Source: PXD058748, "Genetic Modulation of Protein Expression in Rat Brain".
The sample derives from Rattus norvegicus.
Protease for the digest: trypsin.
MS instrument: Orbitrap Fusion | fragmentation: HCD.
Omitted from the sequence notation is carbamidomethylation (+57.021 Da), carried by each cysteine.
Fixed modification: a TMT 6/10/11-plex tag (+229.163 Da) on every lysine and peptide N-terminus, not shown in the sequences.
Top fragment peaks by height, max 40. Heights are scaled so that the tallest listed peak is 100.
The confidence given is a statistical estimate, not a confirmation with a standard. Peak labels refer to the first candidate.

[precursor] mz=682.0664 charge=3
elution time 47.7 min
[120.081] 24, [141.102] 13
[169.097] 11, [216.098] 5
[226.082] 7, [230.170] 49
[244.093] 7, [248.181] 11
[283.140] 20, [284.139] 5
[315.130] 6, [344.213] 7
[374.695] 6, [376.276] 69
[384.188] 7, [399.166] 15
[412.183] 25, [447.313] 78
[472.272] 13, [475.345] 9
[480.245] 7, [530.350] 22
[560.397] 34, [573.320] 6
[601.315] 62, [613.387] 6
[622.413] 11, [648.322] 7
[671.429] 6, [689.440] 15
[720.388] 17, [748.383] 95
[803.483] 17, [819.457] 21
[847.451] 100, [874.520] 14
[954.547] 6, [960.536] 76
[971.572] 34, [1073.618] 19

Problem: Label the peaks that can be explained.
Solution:
y1: 376.28
y2: 447.31
y3: 560.40
y4: 689.44
y5: 803.48
y6: 874.52
y7: 971.57
b1: 344.21
b2: 472.27
b3: 601.32
b4: 748.38
b5: 847.45
b6: 960.54
b7: 1073.62
y4-H2O: 671.43
y7-NH3: 954.55
a3: 573.32
a4: 720.39
a5: 819.46
internal-PA-CO: 141.10
internal-PA: 169.10
internal-NE-CO: 216.10
internal-NE-H2O: 226.08
internal-NE: 244.09
internal-PAN: 283.14
internal-ANE: 315.13
internal-PANE: 412.18
imm. F: 120.08
cleaved tag: 230.17

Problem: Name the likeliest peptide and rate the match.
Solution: NQEFVLLPANEIAK [near certain]

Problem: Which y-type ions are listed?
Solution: y1, y2, y3, y4, y5, y6 and y7.